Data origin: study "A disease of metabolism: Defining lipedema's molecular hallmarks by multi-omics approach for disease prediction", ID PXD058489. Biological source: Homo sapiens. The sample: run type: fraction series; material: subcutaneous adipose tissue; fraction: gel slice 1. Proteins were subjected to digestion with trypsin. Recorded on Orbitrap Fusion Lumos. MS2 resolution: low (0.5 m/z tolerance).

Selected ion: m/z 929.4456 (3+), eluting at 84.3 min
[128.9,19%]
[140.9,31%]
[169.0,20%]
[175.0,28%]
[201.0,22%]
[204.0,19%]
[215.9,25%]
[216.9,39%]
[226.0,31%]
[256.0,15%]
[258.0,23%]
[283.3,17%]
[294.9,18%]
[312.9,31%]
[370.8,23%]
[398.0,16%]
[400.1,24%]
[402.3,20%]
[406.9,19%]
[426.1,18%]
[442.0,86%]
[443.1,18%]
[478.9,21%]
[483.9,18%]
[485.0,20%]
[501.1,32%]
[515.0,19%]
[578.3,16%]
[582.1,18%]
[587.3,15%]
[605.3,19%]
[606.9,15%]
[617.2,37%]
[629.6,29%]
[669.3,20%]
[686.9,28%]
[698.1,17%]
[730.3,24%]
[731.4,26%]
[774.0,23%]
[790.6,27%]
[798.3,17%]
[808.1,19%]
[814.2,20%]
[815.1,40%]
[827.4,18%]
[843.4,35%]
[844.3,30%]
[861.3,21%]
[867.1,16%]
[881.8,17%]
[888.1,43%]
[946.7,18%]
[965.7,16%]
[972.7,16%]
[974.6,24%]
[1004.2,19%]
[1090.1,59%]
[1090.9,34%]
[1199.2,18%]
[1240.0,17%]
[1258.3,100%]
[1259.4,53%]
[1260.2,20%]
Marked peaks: {"175.0": "y1", "215.9": "b2", "216.9": "b4++", "400.1": "y3", "485.0": "b5-H2O", "501.1": "y4", "578.3": "b11++", "617.2": "b6", "629.6": "y12++", "730.3": "b7", "774.0": "y7", "843.4": "b8", "888.1": "y8", "972.7": "y18++", "1090.1": "y10", "1090.9": "y10 13C", "1258.3": "y12", "1259.4": "y12 13C"}
Top hit: SKSEANLIPSQEPFPASDNSGETPQR
Estimated confidence: secure, 99%
Lower-ranked matches: none found
Modified residues: none | Calculated mass: 2785.3155 Da | Share of listed intensity explained: 38% | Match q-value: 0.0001